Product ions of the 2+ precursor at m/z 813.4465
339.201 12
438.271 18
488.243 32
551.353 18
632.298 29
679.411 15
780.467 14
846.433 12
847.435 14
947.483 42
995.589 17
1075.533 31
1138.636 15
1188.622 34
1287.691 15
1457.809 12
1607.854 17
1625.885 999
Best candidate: PAAVVLQTK(+86.04)GSPESR - 0.90
Modifications: hydroxyisobutyrylation on K9
Chemical formula: C70H120N20O24
Monoisotopic mass: 1624.8784 Da
Precursor mass error: +0.0 ppm
Bonds covered: 8 of 14
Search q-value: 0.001
Taxon: Mus musculus
Fragment ions: prec at 1625.89, y8 at 947.48, y10 at 1188.62, y4 at 488.24, y9 at 1075.53, y6 at 632.30, b6 at 551.35, b5 at 438.27, y11 at 1287.69, b11 at 1138.64, b7 at 679.41, b8 at 780.47, y13 at 1457.81, y7 at 846.43, b4 at 339.20

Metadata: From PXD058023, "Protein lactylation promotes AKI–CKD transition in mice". Sample origin: Mus musculus. Sample details: material: kidney. Cleaved with trypsin. The mass spectrometer was timsTOF Pro. Where isotope peaks gave a fragment's charge, it was converted to its singly charged m/z.